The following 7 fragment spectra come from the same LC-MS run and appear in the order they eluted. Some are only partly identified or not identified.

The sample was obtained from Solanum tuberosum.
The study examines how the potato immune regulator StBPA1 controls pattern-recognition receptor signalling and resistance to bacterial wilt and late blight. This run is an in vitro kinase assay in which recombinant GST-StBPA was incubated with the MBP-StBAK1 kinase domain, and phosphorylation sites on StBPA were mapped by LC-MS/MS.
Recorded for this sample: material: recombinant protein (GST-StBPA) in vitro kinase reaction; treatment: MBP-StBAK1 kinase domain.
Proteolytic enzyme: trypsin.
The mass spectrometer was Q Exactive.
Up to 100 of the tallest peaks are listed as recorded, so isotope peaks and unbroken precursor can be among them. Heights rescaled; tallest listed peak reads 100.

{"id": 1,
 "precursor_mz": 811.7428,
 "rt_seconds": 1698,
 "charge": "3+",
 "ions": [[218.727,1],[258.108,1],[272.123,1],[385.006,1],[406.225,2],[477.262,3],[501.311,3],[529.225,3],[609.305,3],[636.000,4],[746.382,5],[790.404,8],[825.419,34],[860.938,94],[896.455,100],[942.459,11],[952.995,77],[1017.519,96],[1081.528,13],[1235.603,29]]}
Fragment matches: 406.225 (y(4)), 477.262 (y(5) +A), 1235.603 (y(12)), 825.419 (y(16) 2+), 860.938 (y(17) 2+ +A), 896.455 (y(18) 2+ +A), 952.995 (y(19) 2+ +L), 1017.519 (y(20) 2+ +E), 272.123 (b(3) +GDV), 529.225 (b(5) +QE), 942.459 (b(10)), 746.382 (b(15) 2+), 609.305 (y(12)-H2O 2+), 258.108 (int. QE)
First choice: GDVQELAAASAK(+57.02)GHVQEHAATSAK (35%)

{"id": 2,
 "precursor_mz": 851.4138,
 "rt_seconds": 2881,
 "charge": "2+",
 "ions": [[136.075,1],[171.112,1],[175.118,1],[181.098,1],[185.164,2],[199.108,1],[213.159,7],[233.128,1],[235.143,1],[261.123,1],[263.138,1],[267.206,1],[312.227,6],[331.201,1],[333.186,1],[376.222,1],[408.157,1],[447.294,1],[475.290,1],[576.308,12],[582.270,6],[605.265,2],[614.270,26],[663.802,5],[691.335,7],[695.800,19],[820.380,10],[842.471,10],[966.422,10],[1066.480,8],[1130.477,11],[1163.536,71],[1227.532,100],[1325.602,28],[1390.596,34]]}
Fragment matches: 175.118 (y(1) +R), 333.186 (y(3) +AS), 576.308 (y(6) +GSV), 691.335 (y(7) +N(+0.98)), 820.380 (y(8) +E), 1130.477 (y(10) +YM(+15.99)), 1227.532 (y(11) +P), 614.270 (y(11) 2+), 1390.596 (y(12) +Y), 695.800 (y(12) 2+), 213.159 (b(2) +VL), 312.227 (b(3) +V), 475.290 (b(4) +Y), 1066.480 (y(10)-CH4SO), 1163.536 (y(11)-CH4SO), 582.270 (y(11)-CH4SO 2+), 605.265 (y(11)-H2O 2+), 663.802 (y(12)-CH4SO 2+), 185.164 (a(2)), 447.294 (a(4)), 171.112 (int. VA), 233.128 (int. YP-CO), 235.143 (int. VY-CO), 261.123 (int. YP), 263.138 (int. VY), 376.222 (int. LVY), 408.157 (int. PYM(+15.99)), 136.075 (imm. Y)
First choice: VLVYPYM(+15.99)EN(+0.98)GSVASR (98%)
Share of listed intensity explained: 87%
Order not fixed by the main ion series: V1-L2, Y6-M7, G10-V12, A13-S14

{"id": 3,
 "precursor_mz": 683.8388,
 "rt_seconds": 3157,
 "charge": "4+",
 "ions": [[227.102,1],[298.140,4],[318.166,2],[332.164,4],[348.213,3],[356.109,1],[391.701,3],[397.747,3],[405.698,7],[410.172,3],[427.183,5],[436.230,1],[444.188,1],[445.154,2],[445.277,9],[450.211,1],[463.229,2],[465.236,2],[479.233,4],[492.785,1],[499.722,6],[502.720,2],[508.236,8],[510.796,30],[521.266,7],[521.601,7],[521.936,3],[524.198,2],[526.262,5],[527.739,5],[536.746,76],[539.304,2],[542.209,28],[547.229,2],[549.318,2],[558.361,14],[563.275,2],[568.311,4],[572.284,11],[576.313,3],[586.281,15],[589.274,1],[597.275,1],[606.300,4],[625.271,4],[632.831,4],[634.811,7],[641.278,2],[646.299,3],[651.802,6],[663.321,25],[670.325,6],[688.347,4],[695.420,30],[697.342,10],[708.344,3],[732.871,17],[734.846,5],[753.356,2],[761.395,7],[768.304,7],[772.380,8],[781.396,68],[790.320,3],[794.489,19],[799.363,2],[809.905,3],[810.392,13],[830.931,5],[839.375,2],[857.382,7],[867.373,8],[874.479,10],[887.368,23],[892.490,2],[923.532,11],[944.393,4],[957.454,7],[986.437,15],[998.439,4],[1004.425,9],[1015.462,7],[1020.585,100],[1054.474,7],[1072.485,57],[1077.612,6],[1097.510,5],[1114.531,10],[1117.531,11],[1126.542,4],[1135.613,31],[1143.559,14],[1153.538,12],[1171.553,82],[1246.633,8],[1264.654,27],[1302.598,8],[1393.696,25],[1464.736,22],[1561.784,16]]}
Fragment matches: 445.277 (y(4)), 558.361 (y(5) +L), 695.420 (y(6) +H), 348.213 (y(6) 2+), 794.489 (y(7) +V), 397.747 (y(7) 2+), 923.532 (y(8) +E), 1020.585 (y(9) +P), 510.796 (y(9) 2+), 1135.613 (y(10) +D), 568.311 (y(10) 2+), 1264.654 (y(11) +E), 632.831 (y(11) 2+), 1393.696 (y(12) +E), 465.236 (y(12) 3+), 1464.736 (y(13) +A), 732.871 (y(13) 2+), 1561.784 (y(14) +P), 781.396 (y(14) 2+), 521.266 (y(14) 3+), 830.931 (y(15) 2+ +V), 526.262 (b(4)), 663.321 (b(5) +H), 332.164 (b(5) 2+), 810.392 (b(6) +F), 405.698 (b(6) 2+), 957.454 (b(7) +F), 479.233 (b(7) 2+), 1072.485 (b(8) +D), 536.746 (b(8) 2+), 1171.553 (b(9) +V), 586.281 (b(9) 2+), 634.811 (b(10) 2+ +P), 670.325 (b(11) 2+ +A), 734.846 (b(12) 2+ +E), 799.363 (b(13) 2+ +E), 1246.633 (y(11)-H2O), 688.347 (y(12)-H2O 2+), 646.299 (b(5)-NH3), 1054.474 (b(8)-H2O), 527.739 (b(8)-H2O 2+), 1153.538 (b(9)-H2O), 1143.559 (a(9)), 227.102 (int. PE), 298.140 (int. PAE), 410.172 (int. FFD), 427.183 (int. PAEE), 436.230 (int. HLGQ), 445.154 (int. AEED), 463.229 (int. PEVH), 542.209 (int. PAEED), 547.229 (int. DHFF), 576.313 (int. PEVHL), 625.271 (int. PQDHF), 521.601 (y(14) 3+ M+1), 521.936 (y(14) 3+ M+2)
First choice: (+57.02)-KPQDHFFDVPAEEDPEVHLGQLK (55%); or K(+57.02)PQDHFFDVPAEEDPEVHLGQLK (15%)
The doubt is over which residue is modified.

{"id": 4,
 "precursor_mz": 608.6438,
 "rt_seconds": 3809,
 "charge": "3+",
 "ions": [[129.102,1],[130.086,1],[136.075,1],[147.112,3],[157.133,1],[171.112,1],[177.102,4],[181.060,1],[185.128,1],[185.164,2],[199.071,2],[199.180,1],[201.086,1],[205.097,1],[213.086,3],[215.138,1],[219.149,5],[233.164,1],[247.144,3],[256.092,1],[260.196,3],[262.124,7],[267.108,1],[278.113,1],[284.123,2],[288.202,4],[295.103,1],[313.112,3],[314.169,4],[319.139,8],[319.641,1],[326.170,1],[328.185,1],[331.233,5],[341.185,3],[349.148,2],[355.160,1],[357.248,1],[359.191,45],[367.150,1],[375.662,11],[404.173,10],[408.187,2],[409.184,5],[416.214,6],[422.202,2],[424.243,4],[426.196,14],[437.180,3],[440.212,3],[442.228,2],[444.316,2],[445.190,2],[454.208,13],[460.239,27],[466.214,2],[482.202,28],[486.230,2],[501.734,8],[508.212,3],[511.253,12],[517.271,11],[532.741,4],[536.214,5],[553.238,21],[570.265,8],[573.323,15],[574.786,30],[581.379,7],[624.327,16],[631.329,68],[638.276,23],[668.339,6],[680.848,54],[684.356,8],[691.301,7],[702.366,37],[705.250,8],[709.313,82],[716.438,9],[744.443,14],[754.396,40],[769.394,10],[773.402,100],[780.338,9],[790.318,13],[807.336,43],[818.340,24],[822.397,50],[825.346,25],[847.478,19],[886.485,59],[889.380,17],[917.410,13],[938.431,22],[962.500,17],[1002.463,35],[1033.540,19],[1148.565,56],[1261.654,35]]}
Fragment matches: 147.112 (y(1) +K), 359.191 (y(3) +PD), 460.239 (y(4) +T), 573.323 (y(5) +I), 702.366 (y(6) +E), 773.402 (y(7) +A), 886.485 (y(8) +L), 205.097 (b(1) +(+57.02)-F), 319.139 (b(3) +GG), 482.202 (b(4) +Y), 553.238 (b(5) +A), 825.346 (b(8) +QSG), 938.431 (b(9) +L), 129.102 (y(1)-H2O), 130.086 (y(1)-NH3), 341.185 (y(3)-H2O), 442.228 (y(4)-H2O), 684.356 (y(6)-H2O), 807.336 (b(8)-H2O), 177.102 (a(1)), 454.208 (a(4)), 278.113 (int. GGY), 314.169 (int. LAE), 349.148 (int. GGYA), 136.075 (imm. Y)
First choice: (+57.02)-FGGYAQSGLLAEITPDK (70%)

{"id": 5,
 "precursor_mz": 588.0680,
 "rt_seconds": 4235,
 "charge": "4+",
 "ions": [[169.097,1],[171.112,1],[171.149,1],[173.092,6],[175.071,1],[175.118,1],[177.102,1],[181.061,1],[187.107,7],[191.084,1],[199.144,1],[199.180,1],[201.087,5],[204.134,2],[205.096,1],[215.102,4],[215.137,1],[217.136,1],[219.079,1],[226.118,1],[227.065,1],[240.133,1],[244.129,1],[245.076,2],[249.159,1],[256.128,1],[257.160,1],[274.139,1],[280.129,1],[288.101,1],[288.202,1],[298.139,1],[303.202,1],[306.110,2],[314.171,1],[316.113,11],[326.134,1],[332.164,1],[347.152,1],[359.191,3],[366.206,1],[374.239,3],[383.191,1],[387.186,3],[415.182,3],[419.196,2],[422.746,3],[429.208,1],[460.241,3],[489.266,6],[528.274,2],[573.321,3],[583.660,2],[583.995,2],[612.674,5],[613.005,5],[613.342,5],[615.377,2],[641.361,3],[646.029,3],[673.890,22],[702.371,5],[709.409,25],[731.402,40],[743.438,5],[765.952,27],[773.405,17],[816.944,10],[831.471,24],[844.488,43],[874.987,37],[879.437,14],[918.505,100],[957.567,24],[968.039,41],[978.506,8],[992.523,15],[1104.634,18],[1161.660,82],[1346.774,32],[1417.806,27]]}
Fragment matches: 731.402 (y(7)), 366.206 (y(7) 2+), 844.488 (y(8) +L), 422.746 (y(8) 2+), 957.567 (y(9) +I), 1104.634 (y(10) +F), 1161.660 (y(11) +G), 1346.774 (y(12) +K(+57.02)), 673.890 (y(12) 2+), 1417.806 (y(13) +A), 709.409 (y(13) 2+), 765.952 (y(14) 2+ +L), 831.471 (y(15) 2+ +M), 874.987 (y(16) 2+ +S), 583.660 (y(16) 3+), 918.505 (y(17) 2+ +S), 612.674 (y(17) 3+), 968.039 (y(18) 2+ +V), 201.087 (b(2) +AE), 316.113 (b(3) +D), 415.182 (b(4) +V), 244.129 (y(2)-NH3), 528.274 (y(5)-H2O), 173.092 (a(2)), 387.186 (a(4)), 169.097 (int. VS-H2O), 171.112 (int. LG), 171.149 (int. VV-CO), 175.071 (int. SS), 177.102 (int. GF-CO), 187.107 (int. VS), 191.084 (int. SM-CO), 199.144 (int. VV), 205.096 (int. GF), 215.102 (int. DV), 219.079 (int. SM), 227.065 (int. ED-H2O), 245.076 (int. ED), 256.128 (int. VSS-H2O), 257.160 (int. AK(+57.02)), 274.139 (int. VSS), 288.101 (int. SSM-H2O), 306.110 (int. SSM), 314.171 (int. DVV), 332.164 (int. SML), 419.196 (int. SSML), 583.995 (y(16) 3+ M+1), 613.005 (y(17) 3+ M+1), 613.342 (y(17) 3+ M+2)
First choice: AEDVVSSMLAK(+57.02)GFILGKDAVNK (90%)
Share of listed intensity explained: 85%
Order not fixed by the main ion series: A1-E2, G16-K22

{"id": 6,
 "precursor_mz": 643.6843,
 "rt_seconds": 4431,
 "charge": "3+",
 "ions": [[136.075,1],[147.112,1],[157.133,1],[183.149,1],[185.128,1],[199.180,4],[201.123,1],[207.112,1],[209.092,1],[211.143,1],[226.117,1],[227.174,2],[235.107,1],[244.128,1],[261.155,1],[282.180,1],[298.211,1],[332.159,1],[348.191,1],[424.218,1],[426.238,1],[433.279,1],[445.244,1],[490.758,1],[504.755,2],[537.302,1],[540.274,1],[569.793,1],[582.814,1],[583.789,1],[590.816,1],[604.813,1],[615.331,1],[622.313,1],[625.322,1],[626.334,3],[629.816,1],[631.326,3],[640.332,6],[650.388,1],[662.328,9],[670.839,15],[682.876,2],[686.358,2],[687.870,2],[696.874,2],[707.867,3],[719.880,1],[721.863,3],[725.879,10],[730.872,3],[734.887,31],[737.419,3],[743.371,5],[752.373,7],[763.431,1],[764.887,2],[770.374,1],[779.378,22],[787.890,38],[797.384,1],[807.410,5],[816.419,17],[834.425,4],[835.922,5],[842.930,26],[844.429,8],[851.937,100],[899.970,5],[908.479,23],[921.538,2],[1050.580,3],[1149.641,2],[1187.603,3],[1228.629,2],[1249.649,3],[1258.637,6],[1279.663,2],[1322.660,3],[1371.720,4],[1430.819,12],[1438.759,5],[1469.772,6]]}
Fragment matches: 147.112 (y(1) +K), 261.155 (y(2) +N), 424.218 (y(3) +Y), 537.302 (y(4) +I), 650.388 (y(5) +L), 737.419 (y(6) +S), 921.538 (y(8) +AL), 1187.603 (y(10) +VE(+37.95)), 1258.637 (y(11) +A), 629.816 (y(11) 2+), 1371.720 (y(12) +I), 686.358 (y(12) 2+), 734.887 (y(13) 2+ +P), 816.419 (y(14) 2+ +Y), 851.937 (y(15) 2+ +A), 908.479 (y(16) 2+ +I), 227.174 (b(2) +LI), 298.211 (b(3) +A), 1279.663 (b(12)), 244.128 (y(2)-NH3), 725.879 (y(13)-H2O 2+), 807.410 (y(14)-H2O 2+), 842.930 (y(15)-H2O 2+), 899.970 (y(16)-NH3 2+), 199.180 (a(2)), 157.133 (int. IA-CO), 183.149 (int. PI-CO), 185.128 (int. IA), 201.123 (int. LS), 207.112 (int. AY-CO), 211.143 (int. PI), 235.107 (int. AY), 282.180 (int. PIA), 332.159 (int. AYP), 348.191 (int. IAY), 445.244 (int. IAYP), 136.075 (imm. Y)
First choice: LIAYPIAVEALSLIYNK + a calcium ion in place of two protons (+37.947 Da) (site open) (90%)

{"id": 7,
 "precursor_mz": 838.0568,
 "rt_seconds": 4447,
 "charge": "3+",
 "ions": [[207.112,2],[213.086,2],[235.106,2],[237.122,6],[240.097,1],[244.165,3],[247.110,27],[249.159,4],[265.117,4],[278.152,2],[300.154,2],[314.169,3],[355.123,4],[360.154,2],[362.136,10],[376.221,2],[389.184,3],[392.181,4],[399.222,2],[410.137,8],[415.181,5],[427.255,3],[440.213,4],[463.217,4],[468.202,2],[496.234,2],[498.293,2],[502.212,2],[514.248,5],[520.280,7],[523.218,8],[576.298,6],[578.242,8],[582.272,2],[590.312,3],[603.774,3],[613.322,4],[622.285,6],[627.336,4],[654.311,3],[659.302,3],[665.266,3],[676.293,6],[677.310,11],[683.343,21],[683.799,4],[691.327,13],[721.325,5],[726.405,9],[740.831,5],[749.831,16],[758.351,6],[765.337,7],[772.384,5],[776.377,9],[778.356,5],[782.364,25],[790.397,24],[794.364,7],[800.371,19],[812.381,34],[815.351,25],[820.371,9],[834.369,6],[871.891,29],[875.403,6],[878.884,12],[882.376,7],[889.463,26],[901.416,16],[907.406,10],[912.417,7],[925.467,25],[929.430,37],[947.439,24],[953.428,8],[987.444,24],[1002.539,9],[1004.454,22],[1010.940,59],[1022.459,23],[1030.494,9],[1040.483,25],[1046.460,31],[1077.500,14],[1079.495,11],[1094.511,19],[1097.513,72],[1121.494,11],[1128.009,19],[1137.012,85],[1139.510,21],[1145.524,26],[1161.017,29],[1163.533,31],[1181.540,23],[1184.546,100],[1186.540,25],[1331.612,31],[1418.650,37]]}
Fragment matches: 278.152 (y(2) +MK), 520.280 (y(4) +LE), 683.343 (y(5) +Y), 812.381 (y(6) +E), 925.467 (y(7) +I), 1040.483 (y(8) +D), 1097.513 (y(9) +G), 1184.546 (y(10) +S), 1331.612 (y(11) +F), 1418.650 (y(12) +S), 800.371 (b(6)), 947.439 (b(7) +F), 1094.511 (b(8) +F), 1181.540 (b(9) +S), 389.184 (y(3)-H2O), 794.364 (y(6)-H2O), 1079.495 (y(9)-H2O), 912.417 (y(15)-H2O 2+), 240.097 (b(2)-H2O), 355.123 (b(3)-H2O), 468.202 (b(4)-H2O), 654.311 (b(5)-NH3), 782.364 (b(6)-H2O), 392.181 (b(6)-NH3 2+), 929.430 (b(7)-H2O), 1163.533 (b(9)-H2O), 582.272 (b(9)-H2O 2+), 772.384 (a(6)), 207.112 (int. FS-CO), 235.106 (int. FS), 415.181 (int. GDIE)
First choice: EQDIK(+57.02)EFFSFSGDIEYLEMK (65%); or EQDIKE(+57.02)FFSFSGDIEYLEMK (5%)
The doubt is over which residue is modified.